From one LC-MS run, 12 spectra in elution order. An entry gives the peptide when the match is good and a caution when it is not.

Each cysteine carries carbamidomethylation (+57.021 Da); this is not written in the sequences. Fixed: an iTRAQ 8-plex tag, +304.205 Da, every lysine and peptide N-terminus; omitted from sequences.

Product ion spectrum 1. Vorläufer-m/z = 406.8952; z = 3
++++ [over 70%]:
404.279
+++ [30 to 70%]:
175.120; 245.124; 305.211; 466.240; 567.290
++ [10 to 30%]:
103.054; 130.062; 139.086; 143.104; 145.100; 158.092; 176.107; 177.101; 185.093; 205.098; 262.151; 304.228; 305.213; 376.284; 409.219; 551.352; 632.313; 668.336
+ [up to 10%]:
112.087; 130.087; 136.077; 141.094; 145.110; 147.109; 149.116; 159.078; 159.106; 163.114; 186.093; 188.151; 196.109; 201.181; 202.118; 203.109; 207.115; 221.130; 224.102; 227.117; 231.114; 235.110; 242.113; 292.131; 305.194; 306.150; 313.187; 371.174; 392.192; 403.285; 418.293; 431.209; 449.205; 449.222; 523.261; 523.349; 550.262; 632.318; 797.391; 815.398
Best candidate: VFTTGFSR
Certainty: very strong, 99%
Interpreted peaks:
ion	m/z
imm. R-NH3	112.087
y1-NH3	158.092
internal TG	159.078
y1	175.120
internal GF-CO	177.101
y3-H2O++	196.109
internal GF	205.098
y2-NH3	245.124
y2	262.151
internal GFS	292.131
cleaved tag	305.213
a1	376.284
y3-NH3	392.192
b1	404.279
y3	409.219
y4	466.240
a2	523.349
y5-NH3	550.262
b2	551.352
y5	567.290
y6	668.336
y7-H2O	797.391
y7	815.398

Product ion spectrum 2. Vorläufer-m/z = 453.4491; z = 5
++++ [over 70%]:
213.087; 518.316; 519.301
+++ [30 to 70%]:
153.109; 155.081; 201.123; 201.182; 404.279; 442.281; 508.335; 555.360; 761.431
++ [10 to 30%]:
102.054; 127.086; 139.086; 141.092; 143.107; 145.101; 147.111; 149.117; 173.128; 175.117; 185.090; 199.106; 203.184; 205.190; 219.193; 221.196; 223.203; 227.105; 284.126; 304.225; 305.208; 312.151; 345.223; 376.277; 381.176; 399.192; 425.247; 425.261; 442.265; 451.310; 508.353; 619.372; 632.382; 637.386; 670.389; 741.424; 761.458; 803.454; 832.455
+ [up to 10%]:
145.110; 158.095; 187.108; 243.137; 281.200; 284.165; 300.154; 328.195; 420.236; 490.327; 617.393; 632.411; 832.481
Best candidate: VDIEAPDVSLEGPEGK
Certainty: weak, 50%
Close rivals: VDLEAPDVSLEGPEGK [weak, 50%]
Interpreted peaks under the best match:
ion	m/z
imm. E	102.054
internal LEG	300.154
cleaved tag	305.208
internal PDV	312.151
a1	376.277
b1	404.279
y1	451.310
y2-H2O	490.327
y2	508.335
b2	519.301
y3-H2O	619.372
b3	632.382
y3	637.386
b4	761.431
b5	832.481

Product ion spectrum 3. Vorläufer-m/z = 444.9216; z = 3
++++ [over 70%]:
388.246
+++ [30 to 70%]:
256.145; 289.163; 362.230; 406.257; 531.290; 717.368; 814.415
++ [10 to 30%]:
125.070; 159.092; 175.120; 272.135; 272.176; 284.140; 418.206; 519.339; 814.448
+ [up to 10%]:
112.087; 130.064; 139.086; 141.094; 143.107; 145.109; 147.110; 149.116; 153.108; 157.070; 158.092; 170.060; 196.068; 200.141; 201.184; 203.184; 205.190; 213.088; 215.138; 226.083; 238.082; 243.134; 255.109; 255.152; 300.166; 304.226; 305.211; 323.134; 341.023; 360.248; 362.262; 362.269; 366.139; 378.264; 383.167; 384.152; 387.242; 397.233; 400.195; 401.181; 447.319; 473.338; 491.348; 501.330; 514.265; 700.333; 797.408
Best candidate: TIPWLENR
Certainty: very strong, 99%
Interpreted peaks:
ion	m/z
imm. R-NH3	112.087
y1-NH3	158.092
imm. W	159.092
y1	175.120
internal LE-CO	215.138
internal LE	243.134
internal PW-CO	256.145
y2-NH3	272.135
internal PW	284.140
y2	289.163
cleaved tag	305.211
a1	378.264
y3-H2O	400.195
y3-NH3	401.181
b1	406.257
y3	418.206
a2	491.348
b2-H2O	501.330
y4-NH3	514.265
b2	519.339
y4	531.290
y5-NH3	700.333
y5	717.368
y6-NH3	797.408
y6	814.415

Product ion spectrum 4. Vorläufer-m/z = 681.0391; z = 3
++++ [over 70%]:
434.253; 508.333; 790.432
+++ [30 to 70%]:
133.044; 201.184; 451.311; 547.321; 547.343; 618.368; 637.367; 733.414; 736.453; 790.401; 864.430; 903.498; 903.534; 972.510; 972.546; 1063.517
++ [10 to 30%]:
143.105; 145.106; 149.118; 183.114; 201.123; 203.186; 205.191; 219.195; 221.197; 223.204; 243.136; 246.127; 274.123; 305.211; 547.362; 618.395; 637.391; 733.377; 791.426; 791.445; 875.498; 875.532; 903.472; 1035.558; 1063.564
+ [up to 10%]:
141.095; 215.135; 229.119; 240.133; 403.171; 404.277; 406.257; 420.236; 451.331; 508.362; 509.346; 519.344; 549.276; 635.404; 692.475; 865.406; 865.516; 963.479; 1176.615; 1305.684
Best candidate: EIADGLCLEVEGK
Certainty: very strong, 99%
Interpreted peaks:
ion	m/z
imm. C(cam)	133.044
cleaved tag	305.211
a1	406.257
b1	434.253
y1	451.311
y2	508.333
a2	519.344
b2	547.343
b3	618.368
y3	637.391
b4	733.414
y4	736.453
b5	790.432
b6	903.498
b8	1176.615
b9	1305.684

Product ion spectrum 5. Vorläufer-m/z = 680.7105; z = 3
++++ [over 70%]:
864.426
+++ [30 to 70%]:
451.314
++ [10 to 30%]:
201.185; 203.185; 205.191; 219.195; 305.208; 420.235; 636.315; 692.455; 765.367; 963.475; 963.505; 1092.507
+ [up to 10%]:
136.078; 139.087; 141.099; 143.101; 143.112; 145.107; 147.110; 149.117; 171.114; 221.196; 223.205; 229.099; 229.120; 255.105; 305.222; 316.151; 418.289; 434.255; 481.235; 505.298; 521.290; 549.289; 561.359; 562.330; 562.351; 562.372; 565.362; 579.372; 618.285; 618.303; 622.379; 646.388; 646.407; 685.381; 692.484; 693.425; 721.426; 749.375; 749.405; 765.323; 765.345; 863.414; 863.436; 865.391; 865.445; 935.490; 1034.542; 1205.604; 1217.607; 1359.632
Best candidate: DESLDVANSILQK
Certainty: strong, 90%
Interpreted peaks:
ion	m/z
internal VA	171.114
internal LD	229.120
internal SLD	316.151
b1	420.235
y1	451.314
a2	521.290
b2	549.289
y2-NH3	562.351
y2	579.372
b3-H2O	618.303
b3	636.315
y9++	646.388
y3	692.455
b4	749.405
b5	864.426
b6	963.505
b7	1034.542
b9-H2O	1217.607

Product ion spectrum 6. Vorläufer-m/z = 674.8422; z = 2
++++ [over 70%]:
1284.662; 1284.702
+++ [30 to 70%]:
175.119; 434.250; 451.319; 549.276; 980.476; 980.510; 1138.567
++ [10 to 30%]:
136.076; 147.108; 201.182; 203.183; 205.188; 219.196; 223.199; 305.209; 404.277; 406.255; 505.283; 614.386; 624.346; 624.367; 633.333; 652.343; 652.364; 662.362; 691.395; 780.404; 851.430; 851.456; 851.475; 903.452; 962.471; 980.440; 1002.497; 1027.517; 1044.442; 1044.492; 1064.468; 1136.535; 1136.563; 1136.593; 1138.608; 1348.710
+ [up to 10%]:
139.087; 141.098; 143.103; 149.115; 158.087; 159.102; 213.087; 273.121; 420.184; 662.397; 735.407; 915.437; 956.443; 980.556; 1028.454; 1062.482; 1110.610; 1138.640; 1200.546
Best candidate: EAFM[+15.9949]LFDR
Certainty: very strong, 98%
Interpreted peaks:
ion	m/z
y1	175.119
y2-NH3	273.121
a1	406.255
y3-NH3	420.184
b1	434.250
b2	505.283
a3	624.367
y5-CH4SO	633.333
b3	652.364
y6-CH4SO	780.404
y7	915.437

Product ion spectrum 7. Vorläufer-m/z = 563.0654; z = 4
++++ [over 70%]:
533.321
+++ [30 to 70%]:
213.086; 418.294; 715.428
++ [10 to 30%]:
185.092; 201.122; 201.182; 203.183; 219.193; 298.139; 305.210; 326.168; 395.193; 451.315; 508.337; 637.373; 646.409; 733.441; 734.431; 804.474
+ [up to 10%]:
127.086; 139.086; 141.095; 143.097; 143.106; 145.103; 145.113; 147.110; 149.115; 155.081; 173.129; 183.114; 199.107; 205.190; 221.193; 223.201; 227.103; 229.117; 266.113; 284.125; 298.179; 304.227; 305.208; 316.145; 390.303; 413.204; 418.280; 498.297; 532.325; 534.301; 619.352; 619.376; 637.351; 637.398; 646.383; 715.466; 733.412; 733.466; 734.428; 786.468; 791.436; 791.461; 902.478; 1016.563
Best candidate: IDISAPDLSLEGPEGK
Certainty: very strong, 99%
Interpreted peaks:
ion	m/z
internal GP-CO	127.086
internal GP	155.081
internal IS-CO	173.129
internal IS-H2O	183.114
internal PD-CO	185.092
internal PE-CO	199.107
internal IS	201.122
internal PD	213.086
internal PE	227.103
internal DI	229.117
internal APD	284.125
cleaved tag	305.210
internal PDL	326.168
a1	390.303
internal PDLS	413.204
b1	418.294
y1	451.315
y2	508.337
b2	533.321
y3-H2O	619.376
y3	637.373
b3	646.409
b4-H2O	715.428
b4	733.441
y4	734.431
b5-H2O	786.468
y5	791.461
b5	804.474
y6-H2O	902.478
b7	1016.563

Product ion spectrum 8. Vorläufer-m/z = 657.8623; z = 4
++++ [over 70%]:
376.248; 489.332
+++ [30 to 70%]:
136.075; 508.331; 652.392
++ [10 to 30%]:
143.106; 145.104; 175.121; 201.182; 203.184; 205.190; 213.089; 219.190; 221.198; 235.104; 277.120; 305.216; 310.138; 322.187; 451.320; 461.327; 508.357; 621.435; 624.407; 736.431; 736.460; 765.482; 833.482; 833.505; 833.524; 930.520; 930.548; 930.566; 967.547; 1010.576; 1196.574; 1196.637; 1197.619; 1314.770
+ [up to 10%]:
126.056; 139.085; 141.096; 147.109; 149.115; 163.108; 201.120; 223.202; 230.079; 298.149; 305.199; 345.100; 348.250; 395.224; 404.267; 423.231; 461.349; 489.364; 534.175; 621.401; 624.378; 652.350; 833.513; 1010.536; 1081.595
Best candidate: ALYLSDNDFEILPPDIGK
Certainty: very strong, 99%
Interpreted peaks:
ion	m/z
imm. Y	136.075
internal PD	213.089
internal DN	230.079
internal FE	277.120
cleaved tag	305.216
internal PPD	310.138
a1	348.250
b1	376.248
y1	451.320
b2	489.332
y2	508.331
y3	621.435
a3	624.407
b3	652.392
y4	736.460
b4	765.482
y5	833.505
y6	930.548
b6	967.547
b7	1081.595

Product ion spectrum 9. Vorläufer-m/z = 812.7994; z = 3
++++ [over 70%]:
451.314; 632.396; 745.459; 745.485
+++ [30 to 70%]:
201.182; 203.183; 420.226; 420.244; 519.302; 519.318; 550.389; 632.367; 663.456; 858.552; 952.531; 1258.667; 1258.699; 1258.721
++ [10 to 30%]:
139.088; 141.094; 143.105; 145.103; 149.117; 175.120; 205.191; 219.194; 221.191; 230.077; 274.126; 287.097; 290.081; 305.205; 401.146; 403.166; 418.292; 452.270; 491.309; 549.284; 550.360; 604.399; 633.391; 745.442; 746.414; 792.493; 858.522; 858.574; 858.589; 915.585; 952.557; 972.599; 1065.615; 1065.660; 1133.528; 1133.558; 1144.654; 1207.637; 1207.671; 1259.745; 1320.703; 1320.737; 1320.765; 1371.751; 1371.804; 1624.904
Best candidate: DVLILGGGDGGILCEIVK
Certainty: very strong, 99%
Interpreted peaks:
ion	m/z
internal GGD	230.077
internal LCE	403.166
b1	420.244
y1	451.314
a2	491.309
b2	519.302
y2	550.389
a3	604.399
b3	632.396
b4	745.485
b5	858.552
b6	915.585
y5	952.557
b7	972.599
y6	1065.615
b9	1144.654
b11	1258.699
b12	1371.804

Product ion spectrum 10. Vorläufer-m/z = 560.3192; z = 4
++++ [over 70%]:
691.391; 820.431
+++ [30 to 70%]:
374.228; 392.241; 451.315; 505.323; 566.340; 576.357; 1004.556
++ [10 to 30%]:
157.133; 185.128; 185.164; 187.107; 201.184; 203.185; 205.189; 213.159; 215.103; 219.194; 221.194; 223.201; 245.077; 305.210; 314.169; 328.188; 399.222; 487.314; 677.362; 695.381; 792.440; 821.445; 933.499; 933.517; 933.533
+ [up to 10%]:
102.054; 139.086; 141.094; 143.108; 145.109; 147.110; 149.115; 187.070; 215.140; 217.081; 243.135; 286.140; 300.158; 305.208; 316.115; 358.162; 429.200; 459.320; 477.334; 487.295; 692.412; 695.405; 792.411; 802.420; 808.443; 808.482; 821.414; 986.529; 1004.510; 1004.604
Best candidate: SLADELALVDVLEDK
Certainty: very strong, 99%
Interpreted peaks:
ion	m/z
imm. E	102.054
internal LA-CO	157.133
internal LA	185.128
internal LV-CO	185.164
internal AD	187.070
internal LV	213.159
internal DE-CO	217.081
internal DE	245.077
cleaved tag	305.210
internal ELA	314.169
b1	392.241
internal ALVD	399.222
y1	451.315
a2	477.334
b2-H2O	487.314
b2	505.323
y2	566.340
b3	576.357
y3-H2O	677.362
b4	691.391
y3	695.381
b5-H2O	802.420
y4	808.482
b5	820.431
b6	933.517
b7-H2O	986.529
b7	1004.556

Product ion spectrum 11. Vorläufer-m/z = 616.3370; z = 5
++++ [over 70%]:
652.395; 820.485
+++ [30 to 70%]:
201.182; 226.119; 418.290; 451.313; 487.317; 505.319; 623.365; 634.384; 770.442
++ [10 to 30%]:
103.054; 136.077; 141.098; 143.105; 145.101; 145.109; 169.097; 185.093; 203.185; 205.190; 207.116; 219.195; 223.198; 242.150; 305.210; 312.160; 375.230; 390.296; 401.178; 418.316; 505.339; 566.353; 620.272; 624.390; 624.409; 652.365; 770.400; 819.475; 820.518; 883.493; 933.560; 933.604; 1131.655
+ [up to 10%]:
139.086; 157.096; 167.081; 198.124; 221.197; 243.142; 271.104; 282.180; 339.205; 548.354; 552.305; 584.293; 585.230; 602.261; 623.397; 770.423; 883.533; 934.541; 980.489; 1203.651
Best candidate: ISFPAIQAAPSFSNSFPQIFGDK
Certainty: strong, 90%
Interpreted peaks:
ion	m/z
internal PS-CO	157.096
internal PS-H2O	167.081
internal PA	169.097
internal PS	185.093
internal PQ-CO	198.124
internal PQ	226.119
internal IQ	242.150
internal PAI	282.180
cleaved tag	305.210
a1	390.296
b1	418.290
y1	451.313
b2-H2O	487.317
b2	505.319
y2	566.353
y3	623.365
a3	624.409
b3-H2O	634.384
b3	652.395
y4	770.442
b5	820.485
y5	883.533
b6	933.560

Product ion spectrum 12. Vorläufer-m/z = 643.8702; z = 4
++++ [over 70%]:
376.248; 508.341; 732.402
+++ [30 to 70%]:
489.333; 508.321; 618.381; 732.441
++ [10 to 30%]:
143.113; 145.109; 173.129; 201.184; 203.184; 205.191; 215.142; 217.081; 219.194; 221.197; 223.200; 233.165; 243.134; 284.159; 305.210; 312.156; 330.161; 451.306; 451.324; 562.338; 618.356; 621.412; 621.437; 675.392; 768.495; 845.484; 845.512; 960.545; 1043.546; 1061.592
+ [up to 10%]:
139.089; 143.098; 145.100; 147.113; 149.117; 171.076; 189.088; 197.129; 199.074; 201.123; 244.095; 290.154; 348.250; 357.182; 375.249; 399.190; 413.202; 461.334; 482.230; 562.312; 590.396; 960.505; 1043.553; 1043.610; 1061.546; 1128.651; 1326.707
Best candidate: AIENIDTLTSLESLFLGK
Certainty: very strong, 99%
Interpreted peaks:
ion	m/z
a1	348.250
b1	376.248
y1	451.324
a2	461.334
b2	489.333
y2	508.341
a3	590.396
b3	618.381
y3	621.412
y4	768.495
b5	845.512
b6	960.545
b7-H2O	1043.553
b7	1061.592

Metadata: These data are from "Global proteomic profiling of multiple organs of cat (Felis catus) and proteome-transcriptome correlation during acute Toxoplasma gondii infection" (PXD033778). Source species: Felis catus. Sample conditions: time: 7 days post-infection. Enzyme: trypsin. Which instrument? TripleTOF 5600.